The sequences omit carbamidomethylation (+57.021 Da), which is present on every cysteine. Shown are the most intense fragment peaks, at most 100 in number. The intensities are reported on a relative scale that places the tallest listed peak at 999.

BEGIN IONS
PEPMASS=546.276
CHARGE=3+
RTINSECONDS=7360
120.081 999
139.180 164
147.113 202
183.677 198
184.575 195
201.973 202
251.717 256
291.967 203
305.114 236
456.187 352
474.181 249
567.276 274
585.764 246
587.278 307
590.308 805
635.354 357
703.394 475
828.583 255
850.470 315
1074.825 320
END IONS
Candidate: DTEQIAEFLEQSVK
How sure: probable
Modifications: none
Calculated monoisotopic mass: 1635.7992 Da
Intensity explained: 51%
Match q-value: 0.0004
From protein: DNA ligase 1 (Lig1, P37913)
Marked peaks: imm F at 120.081, y1 at 147.113, b4 at 474.181, b5 at 587.278, y5 at 590.308, y6 at 703.394, y7 at 850.470

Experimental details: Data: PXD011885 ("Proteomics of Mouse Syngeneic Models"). Derived from Mus musculus. Experimental condition: strain: F9; tumor type: teratocarcinoma; extract: membrane-enriched fraction. Cleavage enzyme: trypsin. Acquisition details: instrument Q Exactive, fragmentation HCD.